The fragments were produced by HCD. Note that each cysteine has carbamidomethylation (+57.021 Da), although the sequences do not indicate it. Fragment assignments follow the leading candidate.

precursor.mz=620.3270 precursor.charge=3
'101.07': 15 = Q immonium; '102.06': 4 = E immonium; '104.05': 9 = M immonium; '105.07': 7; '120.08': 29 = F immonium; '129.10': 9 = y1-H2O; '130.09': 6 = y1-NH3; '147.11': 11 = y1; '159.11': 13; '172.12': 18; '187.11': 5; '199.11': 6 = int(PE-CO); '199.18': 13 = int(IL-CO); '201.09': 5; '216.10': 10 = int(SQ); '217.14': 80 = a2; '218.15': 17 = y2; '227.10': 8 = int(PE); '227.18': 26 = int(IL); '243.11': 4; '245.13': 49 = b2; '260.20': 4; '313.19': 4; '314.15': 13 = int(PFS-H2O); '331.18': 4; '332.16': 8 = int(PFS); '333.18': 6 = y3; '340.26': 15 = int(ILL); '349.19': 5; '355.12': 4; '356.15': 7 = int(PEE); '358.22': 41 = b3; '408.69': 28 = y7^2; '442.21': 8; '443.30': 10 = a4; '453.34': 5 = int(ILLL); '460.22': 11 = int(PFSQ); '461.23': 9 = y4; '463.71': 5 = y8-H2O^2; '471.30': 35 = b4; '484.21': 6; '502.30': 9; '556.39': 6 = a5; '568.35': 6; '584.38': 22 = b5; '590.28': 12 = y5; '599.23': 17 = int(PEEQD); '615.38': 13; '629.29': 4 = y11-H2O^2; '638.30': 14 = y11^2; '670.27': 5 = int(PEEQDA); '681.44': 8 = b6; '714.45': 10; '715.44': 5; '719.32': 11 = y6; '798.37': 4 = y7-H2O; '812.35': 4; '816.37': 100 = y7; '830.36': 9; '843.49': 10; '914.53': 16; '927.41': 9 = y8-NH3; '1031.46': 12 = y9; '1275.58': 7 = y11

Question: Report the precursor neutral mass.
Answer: In daltons, 1857.959, from (m/z − 1.00728) × 3.

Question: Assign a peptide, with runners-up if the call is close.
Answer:
1) MILLLPFSQPEEQDAK (0.99)

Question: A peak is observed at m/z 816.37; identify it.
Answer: m/z 816.37 is labelled y7, which refers to the last 7 residues (PEEQDAK), charge 1+.

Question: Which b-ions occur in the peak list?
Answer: b2, b3, b4, b5 and b6.

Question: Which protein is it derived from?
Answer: Glutathione S-transferase A2 (GSTA2, P09210), residues 105 to 120.

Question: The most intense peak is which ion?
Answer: Peak m/z 816.37 -> y7: the last 7 residues (PEEQDAK), charge 1+.